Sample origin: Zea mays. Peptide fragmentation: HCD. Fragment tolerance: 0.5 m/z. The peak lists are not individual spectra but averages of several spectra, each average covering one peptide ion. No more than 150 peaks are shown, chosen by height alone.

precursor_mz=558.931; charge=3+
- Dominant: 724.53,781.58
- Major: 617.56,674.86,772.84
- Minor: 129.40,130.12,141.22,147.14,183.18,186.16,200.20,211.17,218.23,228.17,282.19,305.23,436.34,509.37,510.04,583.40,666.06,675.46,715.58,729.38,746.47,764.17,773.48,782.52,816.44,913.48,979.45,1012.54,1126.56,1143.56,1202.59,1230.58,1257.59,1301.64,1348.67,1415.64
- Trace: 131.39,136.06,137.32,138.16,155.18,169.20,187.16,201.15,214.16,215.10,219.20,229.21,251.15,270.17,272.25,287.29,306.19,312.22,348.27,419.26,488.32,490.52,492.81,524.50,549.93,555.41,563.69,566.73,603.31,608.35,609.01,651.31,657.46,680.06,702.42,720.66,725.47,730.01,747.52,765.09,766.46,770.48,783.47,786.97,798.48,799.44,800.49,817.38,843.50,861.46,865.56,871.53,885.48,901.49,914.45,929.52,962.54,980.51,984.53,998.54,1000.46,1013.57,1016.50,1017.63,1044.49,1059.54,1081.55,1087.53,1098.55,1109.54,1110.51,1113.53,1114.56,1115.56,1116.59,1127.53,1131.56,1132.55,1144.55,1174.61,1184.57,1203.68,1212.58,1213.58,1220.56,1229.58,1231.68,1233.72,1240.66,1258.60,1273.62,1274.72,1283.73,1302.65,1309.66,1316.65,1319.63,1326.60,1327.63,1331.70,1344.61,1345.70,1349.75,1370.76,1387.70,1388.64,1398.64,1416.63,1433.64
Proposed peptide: INVDTDRDYFMSAK (prob. 99%)
Monoisotopic mass: 1673.7719 Da
Cleavages seen: 12 of 13
Fragment annotation:
| m/z | ion |
|---|---|
| 130.12 | y1-NH3 |
| 136.06 | Y immonium |
| 147.14 | y1 |
| 200.20 | a2 or y2-H2O |
| 211.17 | b2-NH3 |
| 218.23 | y2 |
| 228.17 | b2 |
| 305.23 | y3 |
| 436.34 | y4 |
| 509.37 | y8^2+ |
| 583.40 | y5 |
| 617.56 | y10^2+ |
| 674.86 | y11^2+ |
| 724.53 | y12^2+ |
| 746.47 | y6 |
| 747.52 | y6 isotope |
| 772.84 | y13-H2O^2+ or y13-NH3^2+ |
| 781.58 | y13^2+ |
| 861.46 | y7 |
| 929.52 | b8 |
| 1115.56 | y9-NH3 |
| 1116.59 | y9-NH3 isotope |
| 1233.72 | y10 |
| 1348.67 | y11 |
| 1349.75 | y11 isotope |